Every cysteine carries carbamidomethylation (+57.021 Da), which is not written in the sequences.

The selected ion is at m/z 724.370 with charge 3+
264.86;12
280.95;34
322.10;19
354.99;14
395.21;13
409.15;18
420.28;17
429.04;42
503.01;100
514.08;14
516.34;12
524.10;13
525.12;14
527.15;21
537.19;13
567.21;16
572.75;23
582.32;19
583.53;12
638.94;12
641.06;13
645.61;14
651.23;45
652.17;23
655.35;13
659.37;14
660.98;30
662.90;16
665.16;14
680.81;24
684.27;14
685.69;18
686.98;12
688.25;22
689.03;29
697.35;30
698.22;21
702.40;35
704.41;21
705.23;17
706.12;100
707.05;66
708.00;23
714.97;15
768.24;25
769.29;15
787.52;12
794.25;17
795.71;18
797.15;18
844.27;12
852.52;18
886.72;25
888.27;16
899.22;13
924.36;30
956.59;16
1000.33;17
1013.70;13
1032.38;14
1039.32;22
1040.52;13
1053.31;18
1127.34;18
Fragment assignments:
- y3 +CLK, 420.28
- y4 +F, 567.21
- y6 +NS, 768.24
- y7 +M, 899.22
- y13++, 795.71
- b6, 582.32
- b10++, 516.34
- b11++ +L, 572.75
- b13++ +QM, 702.40
- b17++, 956.59
- y6 iso1, 769.29
Leading candidate: AIVNAINTAYLQMNSFCLK
Assignment confidence: good, 90%
Lower-ranked matches: none
Modified residues: only the fixed ones | Formula: C96H155N25O28S2 | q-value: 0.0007 | Protein match: Uncharacterized protein (A0A220K8I5) | Neutral mass: 2170.088 Da | Order taken from the database: A1-I6, N7-Y10, N14-S15, L18-K19

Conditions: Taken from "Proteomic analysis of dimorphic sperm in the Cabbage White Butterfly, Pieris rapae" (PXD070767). Sample origin: Pieris rapae rapae. Sperm from ejaculatory duct separated by panning in PBS with protease inhibitor, pelleted; tryptic peptides on 50 cm PepMap C18, 240 min gradient, Orbitrap Fusion Lumos DDA positive mode, CID MS2; label-free quantification in Proteome Discoverer 2.4. Conditions of this sample: health: wild-caught adult male. Digestion of the proteins employed trypsin. The instrument in this experiment was Orbitrap Fusion Lumos; ions were fragmented by CID. Fragment masses are of low resolution, good to about 0.5 m/z.